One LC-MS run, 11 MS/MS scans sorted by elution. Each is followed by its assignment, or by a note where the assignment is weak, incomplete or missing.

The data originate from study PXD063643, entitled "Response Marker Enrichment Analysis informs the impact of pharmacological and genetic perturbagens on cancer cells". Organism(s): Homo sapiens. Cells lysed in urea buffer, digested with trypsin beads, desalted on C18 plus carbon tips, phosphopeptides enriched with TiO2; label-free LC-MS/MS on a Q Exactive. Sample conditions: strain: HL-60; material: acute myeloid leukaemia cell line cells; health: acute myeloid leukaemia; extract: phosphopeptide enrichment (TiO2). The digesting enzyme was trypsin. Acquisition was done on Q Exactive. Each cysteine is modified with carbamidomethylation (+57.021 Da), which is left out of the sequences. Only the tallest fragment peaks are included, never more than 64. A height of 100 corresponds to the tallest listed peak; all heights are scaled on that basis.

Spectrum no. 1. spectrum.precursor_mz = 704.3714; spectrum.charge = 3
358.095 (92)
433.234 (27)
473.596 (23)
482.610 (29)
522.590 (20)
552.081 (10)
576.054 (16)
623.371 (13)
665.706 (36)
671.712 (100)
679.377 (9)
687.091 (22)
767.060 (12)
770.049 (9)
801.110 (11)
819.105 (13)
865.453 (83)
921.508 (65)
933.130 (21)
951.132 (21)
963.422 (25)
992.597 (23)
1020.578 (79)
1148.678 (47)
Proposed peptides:
* GGRPLPTLEVKPPDRPSS[+79.9663]K	45%
* GGRPLPTLEVKPPDRPS[+79.9663]SK	40%
The fragments leave the site open.
Ions assigned for the leading candidate:
358.095 (92) <?>
433.234 (27) <y8-H3PO4++>
473.596 (23) <?>
482.610 (29) <?>
522.590 (20) <?>
552.081 (10) <?>
576.054 (16) <?>
623.371 (13) <b12++>
665.706 (36) <?>
671.712 (100) <prec-H3PO4+++>
679.377 (9) <b7>
687.091 (22) <?>
767.060 (12) <?>
770.049 (9) <?>
801.110 (11) <?>
819.105 (13) <?>
865.453 (83) <y8-H3PO4>
921.508 (65) <b9>
933.130 (21) <?>
951.132 (21) <?>
963.422 (25) <y8>
992.597 (23) <?>
1020.578 (79) <b10>
1148.678 (47) <b11>

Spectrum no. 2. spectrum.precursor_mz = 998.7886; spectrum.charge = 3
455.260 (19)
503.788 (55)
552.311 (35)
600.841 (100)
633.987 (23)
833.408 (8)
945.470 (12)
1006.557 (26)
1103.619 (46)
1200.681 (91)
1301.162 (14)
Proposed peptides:
* SKGSLEITES[+79.9663]QS[+79.9663]ADAEPPPPPKPDLSR picked at isotope +1	10%
* S[+79.9663]KGS[+79.9663]LEITESQSADAEPPPPPKPDLSR picked at isotope +1	10%
* S[+79.9663]KGSLEITESQS[+79.9663]ADAEPPPPPKPDLSR picked at isotope +1	10%
* S[+79.9663]KGSLEITES[+79.9663]QSADAEPPPPPKPDLSR picked at isotope +1	10%
* something else	60%
The fragments leave the site open.
Ions assigned for the leading candidate:
455.260 (19) <y8++>
503.788 (55) <y9++>
552.311 (35) <y10++>
600.841 (100) <y11++>
633.987 (23) <?>
833.408 (8) <?>
945.470 (12) <b9>
1006.557 (26) <y9>
1103.619 (46) <y10>
1200.681 (91) <y11>
1301.162 (14) <?>

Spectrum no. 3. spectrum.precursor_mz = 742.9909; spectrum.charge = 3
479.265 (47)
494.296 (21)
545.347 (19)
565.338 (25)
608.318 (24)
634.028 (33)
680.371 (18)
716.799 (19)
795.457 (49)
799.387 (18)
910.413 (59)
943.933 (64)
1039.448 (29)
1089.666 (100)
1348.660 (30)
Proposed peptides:
* NKPGPNIES[+79.9663]GNEDDDASFKI	90%
Calculated monoisotopic mass: 2225.9478 Da
Precursor mass error: +1.4 ppm
Matched intensity: 55%
Backbone bonds with an ion: 7 of 19
Cleavage: one end was not made by the enzyme
Ions assigned:
479.265 (47) <PGPNI internal>
494.296 (21) <y4>
545.347 (19) <?>
565.338 (25) <y5>
608.318 (24) <b6>
634.028 (33) <?>
680.371 (18) <y6>
716.799 (19) <b13++>
795.457 (49) <?>
799.387 (18) <?>
910.413 (59) <y8>
943.933 (64) <y18-H3PO4++>
1039.448 (29) <y9>
1089.666 (100) <?>
1348.660 (30) <?>

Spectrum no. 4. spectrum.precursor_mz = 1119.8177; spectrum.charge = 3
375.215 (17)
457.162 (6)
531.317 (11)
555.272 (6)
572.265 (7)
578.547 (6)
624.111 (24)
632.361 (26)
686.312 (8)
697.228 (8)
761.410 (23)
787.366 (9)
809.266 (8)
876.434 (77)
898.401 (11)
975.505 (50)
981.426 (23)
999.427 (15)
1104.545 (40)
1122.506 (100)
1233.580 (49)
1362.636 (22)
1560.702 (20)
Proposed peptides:
* SNIQENTQTPTVQEES[+79.9663]EEEEVDETGVEVK	65%
* SNIQENTQTPT[+79.9663]VQEESEEEEVDETGVEVK	20%
* SNIQENTQT[+79.9663]PTVQEESEEEEVDETGVEVK	5%
The fragments leave the site open.
Ions assigned for the leading candidate:
375.215 (17) <?>
457.162 (6) <?>
531.317 (11) <y5>
555.272 (6) <?>
572.265 (7) <b5>
578.547 (6) <?>
624.111 (24) <?>
632.361 (26) <y6>
686.312 (8) <b6>
697.228 (8) <?>
761.410 (23) <y7>
787.366 (9) <b7>
809.266 (8) <?>
876.434 (77) <y8>
898.401 (11) <b8-NH3>
975.505 (50) <y9>
981.426 (23) <?>
999.427 (15) <b9-NH3>
1104.545 (40) <y10>
1122.506 (100) <y20-H3PO4++>
1233.580 (49) <y11>
1362.636 (22) <y12>
1560.702 (20) <y14-H3PO4>

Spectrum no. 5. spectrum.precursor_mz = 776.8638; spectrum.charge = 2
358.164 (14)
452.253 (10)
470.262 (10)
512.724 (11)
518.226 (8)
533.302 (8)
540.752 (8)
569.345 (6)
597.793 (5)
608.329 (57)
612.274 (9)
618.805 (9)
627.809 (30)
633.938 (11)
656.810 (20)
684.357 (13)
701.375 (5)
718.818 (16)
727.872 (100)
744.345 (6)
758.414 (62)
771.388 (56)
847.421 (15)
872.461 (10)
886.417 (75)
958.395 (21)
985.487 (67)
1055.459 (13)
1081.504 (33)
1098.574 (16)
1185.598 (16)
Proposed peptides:
* SLS[+79.9663]SLVDYPHQAR	70%
* S[+79.9663]LSSLVDYPHQAR	25%
The fragments leave the site open.
Ions assigned for the leading candidate:
358.164 (14) <?>
452.253 (10) <?>
470.262 (10) <b5-H3PO4>
512.724 (11) <?>
518.226 (8) <?>
533.302 (8) <?>
540.752 (8) <?>
569.345 (6) <?>
597.793 (5) <?>
608.329 (57) <y5>
612.274 (9) <?>
618.805 (9) <?>
627.809 (30) <y11-H3PO4++>
633.938 (11) <?>
656.810 (20) <?>
684.357 (13) <b7-H3PO4>
701.375 (5) <?>
718.818 (16) <?>
727.872 (100) <prec-H3PO4++>
744.345 (6) <?>
758.414 (62) <?>
771.388 (56) <y6>
847.421 (15) <b8-H3PO4>
872.461 (10) <?>
886.417 (75) <y7>
958.395 (21) <?>
985.487 (67) <y8>
1055.459 (13) <?>
1081.504 (33) <?>
1098.574 (16) <y9>
1185.598 (16) <y10>

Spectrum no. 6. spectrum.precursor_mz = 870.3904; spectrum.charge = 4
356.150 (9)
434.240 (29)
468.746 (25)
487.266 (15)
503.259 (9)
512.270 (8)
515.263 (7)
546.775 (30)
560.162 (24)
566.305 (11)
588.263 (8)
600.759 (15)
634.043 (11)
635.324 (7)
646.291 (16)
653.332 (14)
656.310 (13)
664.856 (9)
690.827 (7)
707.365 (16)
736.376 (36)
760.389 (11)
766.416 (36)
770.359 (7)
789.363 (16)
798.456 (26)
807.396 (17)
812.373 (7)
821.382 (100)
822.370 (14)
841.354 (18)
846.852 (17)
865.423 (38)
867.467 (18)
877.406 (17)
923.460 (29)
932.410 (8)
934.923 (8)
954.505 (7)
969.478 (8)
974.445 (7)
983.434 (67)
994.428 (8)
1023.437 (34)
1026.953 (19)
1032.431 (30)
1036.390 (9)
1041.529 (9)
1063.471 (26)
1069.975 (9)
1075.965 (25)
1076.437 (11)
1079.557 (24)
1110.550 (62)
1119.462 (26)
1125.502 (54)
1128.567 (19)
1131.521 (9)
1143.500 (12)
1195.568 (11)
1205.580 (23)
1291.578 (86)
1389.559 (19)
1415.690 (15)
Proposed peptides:
* RPPSQSLTSSSLSSPDIFDSPS[+79.9663]PEEDKEEHI	99%
Calculated monoisotopic mass: 3477.5461 Da
Precursor mass error: -3.9 ppm
Matched intensity: 51%
Backbone bonds with an ion: 13 of 30
Cleavage: one end was not made by the enzyme
Ions assigned:
356.150 (9) <?>
434.240 (29) <b8++>
468.746 (25) <b9-H2O++>
487.266 (15) <?>
503.259 (9) <?>
512.270 (8) <b10-H2O++>
515.263 (7) <?>
546.775 (30) <?>
560.162 (24) <?>
566.305 (11) <b5>
588.263 (8) <PDIFD internal>
600.759 (15) <?>
634.043 (11) <?>
635.324 (7) <b6-H2O>
646.291 (16) <y11-H3PO4++>
653.332 (14) <b6>
656.310 (13) <?>
664.856 (9) <b13++>
690.827 (7) <?>
707.365 (16) <?>
736.376 (36) <?>
760.389 (11) <?>
766.416 (36) <b7>
770.359 (7) <y6>
789.363 (16) <?>
798.456 (26) <?>
807.396 (17) <?>
812.373 (7) <?>
821.382 (100) <?>
822.370 (14) <?>
841.354 (18) <?>
846.852 (17) <?>
865.423 (38) <?>
867.467 (18) <b8>
877.406 (17) <y15-H3PO4++>
923.460 (29) <?>
932.410 (8) <?>
934.923 (8) <y16-H3PO4++>
954.505 (7) <b9>
969.478 (8) <?>
974.445 (7) <?>
983.434 (67) <y17-H3PO4++>
994.428 (8) <?>
1023.437 (34) <y17-H2O++>
1026.953 (19) <y18-H3PO4++>
1032.431 (30) <y17++>
1036.390 (9) <?>
1041.529 (9) <b10>
1063.471 (26) <?>
1069.975 (9) <?>
1075.965 (25) <y18++>
1076.437 (11) <?>
1079.557 (24) <?>
1110.550 (62) <b11-H2O>
1119.462 (26) <y19++>
1125.502 (54) <y9>
1128.567 (19) <b11>
1131.521 (9) <?>
1143.500 (12) <?>
1195.568 (11) <?>
1205.580 (23) <?>
1291.578 (86) <y11-H3PO4>
1389.559 (19) <y11>
1415.690 (15) <b14>

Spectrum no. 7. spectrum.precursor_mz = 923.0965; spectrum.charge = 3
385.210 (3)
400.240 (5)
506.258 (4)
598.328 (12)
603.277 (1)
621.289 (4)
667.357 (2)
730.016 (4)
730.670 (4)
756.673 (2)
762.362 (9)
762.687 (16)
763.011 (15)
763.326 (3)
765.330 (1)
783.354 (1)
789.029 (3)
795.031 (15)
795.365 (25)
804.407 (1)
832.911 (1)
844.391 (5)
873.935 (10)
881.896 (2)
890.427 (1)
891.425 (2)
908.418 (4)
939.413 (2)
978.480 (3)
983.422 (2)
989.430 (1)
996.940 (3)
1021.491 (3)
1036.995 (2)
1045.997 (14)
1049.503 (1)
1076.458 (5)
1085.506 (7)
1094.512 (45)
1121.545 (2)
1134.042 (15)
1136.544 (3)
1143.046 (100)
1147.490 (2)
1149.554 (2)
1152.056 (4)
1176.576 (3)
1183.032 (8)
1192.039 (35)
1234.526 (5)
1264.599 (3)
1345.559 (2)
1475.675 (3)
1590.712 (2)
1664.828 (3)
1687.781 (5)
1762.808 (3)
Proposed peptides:
* STPVPPPVDDTWLQSASSHS[+79.9663]PTPQR	95%
Calculated monoisotopic mass: 2766.2650 Da
Precursor mass error: +1.0 ppm
Matched intensity: 61%
Backbone bonds with an ion: 11 of 24
Cleavage: one end was not made by the enzyme
Ions assigned:
385.210 (3) <b4>
400.240 (5) <?>
506.258 (4) <?>
598.328 (12) <y5>
603.277 (1) <?>
621.289 (4) <PPPVDD internal>
667.357 (2) <y6-H3PO4>
730.016 (4) <?>
730.670 (4) <?>
756.673 (2) <?>
762.362 (9) <?>
762.687 (16) <?>
763.011 (15) <?>
763.326 (3) <?>
765.330 (1) <y6>
783.354 (1) <?>
789.029 (3) <?>
795.031 (15) <?>
795.365 (25) <?>
804.407 (1) <y7-H3PO4>
832.911 (1) <y15-H3PO4++>
844.391 (5) <?>
873.935 (10) <?>
881.896 (2) <y15++>
890.427 (1) <prec-H3PO4+++>
891.425 (2) <y8-H3PO4>
908.418 (4) <?>
939.413 (2) <y16++>
978.480 (3) <y9-H3PO4>
983.422 (2) <?>
989.430 (1) <y8>
996.940 (3) <y17++>
1021.491 (3) <?>
1036.995 (2) <?>
1045.997 (14) <y19-H3PO4++>
1049.503 (1) <y10-H3PO4>
1076.458 (5) <y9>
1085.506 (7) <?>
1094.512 (45) <y20-H3PO4++>
1121.545 (2) <?>
1134.042 (15) <?>
1136.544 (3) <y11-H3PO4>
1143.046 (100) <y21-H3PO4++>
1147.490 (2) <y10>
1149.554 (2) <?>
1152.056 (4) <?>
1176.576 (3) <?>
1183.032 (8) <y21-H2O++>
1192.039 (35) <y21++>
1234.526 (5) <y11>
1264.599 (3) <y12-H3PO4>
1345.559 (2) <y12-NH3>
1475.675 (3) <y13>
1590.712 (2) <?>
1664.828 (3) <y15-H3PO4>
1687.781 (5) <?>
1762.808 (3) <y15>

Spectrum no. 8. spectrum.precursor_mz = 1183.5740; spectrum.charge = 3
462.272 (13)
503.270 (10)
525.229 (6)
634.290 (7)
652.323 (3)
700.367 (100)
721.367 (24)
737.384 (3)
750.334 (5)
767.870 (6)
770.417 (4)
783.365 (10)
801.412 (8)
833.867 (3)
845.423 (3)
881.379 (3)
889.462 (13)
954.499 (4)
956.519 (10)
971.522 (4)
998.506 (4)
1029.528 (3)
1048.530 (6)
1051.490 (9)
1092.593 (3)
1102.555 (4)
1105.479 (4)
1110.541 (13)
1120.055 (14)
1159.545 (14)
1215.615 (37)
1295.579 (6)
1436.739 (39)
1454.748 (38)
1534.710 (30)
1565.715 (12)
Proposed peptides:
* GAMPPAPVPAGTPAPPGPATMM[+15.9949]PDGT[+79.9663]LGLTPPTTER picked at isotope +1	30%
* GAMPPAPVPAGTPAPPGPATMM[+15.9949]PDGTLGLT[+79.9663]PPTTER picked at isotope +1	25%
* something else	45%
The fragments leave the site open.
Ions assigned for the leading candidate:
462.272 (13) <PPAPV internal>
503.270 (10) <?>
525.229 (6) <?>
634.290 (7) <?>
652.323 (3) <?>
700.367 (100) <y6>
721.367 (24) <b8>
737.384 (3) <?>
750.334 (5) <?>
767.870 (6) <y14++>
770.417 (4) <?>
783.365 (10) <?>
801.412 (8) <y7>
833.867 (3) <?>
845.423 (3) <?>
881.379 (3) <?>
889.462 (13) <b10>
954.499 (4) <y9-NH3>
956.519 (10) <?>
971.522 (4) <y9>
998.506 (4) <?>
1029.528 (3) <b12-H2O>
1048.530 (6) <?>
1051.490 (9) <?>
1092.593 (3) <?>
1102.555 (4) <?>
1105.479 (4) <?>
1110.541 (13) <?>
1120.055 (14) <?>
1159.545 (14) <?>
1215.615 (37) <b14>
1295.579 (6) <?>
1436.739 (39) <y14-H3PO4>
1454.748 (38) <?>
1534.710 (30) <y14>
1565.715 (12) <?>

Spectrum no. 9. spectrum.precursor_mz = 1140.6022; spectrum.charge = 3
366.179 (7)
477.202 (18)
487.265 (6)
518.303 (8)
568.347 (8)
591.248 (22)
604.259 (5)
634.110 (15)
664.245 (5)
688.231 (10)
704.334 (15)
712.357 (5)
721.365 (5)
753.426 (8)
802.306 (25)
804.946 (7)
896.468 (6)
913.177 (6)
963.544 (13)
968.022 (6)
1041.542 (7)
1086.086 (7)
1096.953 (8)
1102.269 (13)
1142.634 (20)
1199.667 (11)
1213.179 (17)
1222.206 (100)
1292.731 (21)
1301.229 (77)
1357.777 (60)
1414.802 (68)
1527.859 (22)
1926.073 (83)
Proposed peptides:
* QAS[+79.9663]PQNLGTPGLLHPQTSPLLHSLVGQHILSV	90%
Calculated monoisotopic mass: 3418.7762 Da
Precursor mass error: +2.5 ppm
Matched intensity: 70%
Backbone bonds with an ion: 7 of 31
Cleavage: one end was not made by the enzyme
Ions assigned:
366.179 (7) <b4-H3PO4>
477.202 (18) <?>
487.265 (6) <?>
518.303 (8) <y10-NH3++>
568.347 (8) <y5>
591.248 (22) <?>
604.259 (5) <?>
634.110 (15) <?>
664.245 (5) <?>
688.231 (10) <?>
704.334 (15) <?>
712.357 (5) <?>
721.365 (5) <b7-H3PO4>
753.426 (8) <y7>
802.306 (25) <b7-NH3>
804.946 (7) <?>
896.468 (6) <?>
913.177 (6) <?>
963.544 (13) <y18++>
968.022 (6) <?>
1041.542 (7) <?>
1086.086 (7) <?>
1096.953 (8) <?>
1102.269 (13) <?>
1142.634 (20) <?>
1199.667 (11) <?>
1213.179 (17) <y23-H2O++>
1222.206 (100) <y23++>
1292.731 (21) <y25-NH3++>
1301.229 (77) <y25++>
1357.777 (60) <y26++>
1414.802 (68) <y27++>
1527.859 (22) <?>
1926.073 (83) <y18>

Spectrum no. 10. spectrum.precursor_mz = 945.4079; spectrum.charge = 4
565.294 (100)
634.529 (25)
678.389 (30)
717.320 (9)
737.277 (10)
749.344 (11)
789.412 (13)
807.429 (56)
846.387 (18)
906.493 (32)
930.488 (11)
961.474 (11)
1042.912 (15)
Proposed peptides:
* VEKDYNDLFDGDDM[+15.9949]S[+79.9663]NAGDFLNDNAVEIPSFSK picked at isotope +1	45%
* something else	55%
Ions assigned:
565.294 (100) <y5>
634.529 (25) <?>
678.389 (30) <y6>
717.320 (9) <?>
737.277 (10) <?>
749.344 (11) <b6>
789.412 (13) <y7-H2O>
807.429 (56) <y7>
846.387 (18) <?>
906.493 (32) <y8>
930.488 (11) <?>
961.474 (11) <?>
1042.912 (15) <?>

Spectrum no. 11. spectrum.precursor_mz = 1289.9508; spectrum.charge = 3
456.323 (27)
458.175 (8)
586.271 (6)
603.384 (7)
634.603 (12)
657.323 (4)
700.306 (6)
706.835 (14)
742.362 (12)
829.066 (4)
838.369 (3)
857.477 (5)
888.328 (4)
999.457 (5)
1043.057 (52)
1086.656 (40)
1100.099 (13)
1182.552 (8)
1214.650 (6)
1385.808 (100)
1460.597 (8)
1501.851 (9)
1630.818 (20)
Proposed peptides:
* LLPSFQDS[+79.9663]EDDDDILPNMDKNPTTPSSVIFPLVK	30%
* LLPS[+79.9663]FQDSEDDDDILPNMDKNPTTPSSVIFPLVK	30%
* something else	40%
The fragments leave the site open.
Ions assigned for the leading candidate:
456.323 (27) <y4>
458.175 (8) <?>
586.271 (6) <?>
603.384 (7) <y5>
634.603 (12) <?>
657.323 (4) <?>
700.306 (6) <PNMDKN internal>
706.835 (14) <?>
742.362 (12) <?>
829.066 (4) <?>
838.369 (3) <?>
857.477 (5) <?>
888.328 (4) <?>
999.457 (5) <?>
1043.057 (52) <y19++>
1086.656 (40) <y10>
1100.099 (13) <?>
1182.552 (8) <?>
1214.650 (6) <?>
1385.808 (100) <y13>
1460.597 (8) <?>
1501.851 (9) <?>
1630.818 (20) <?>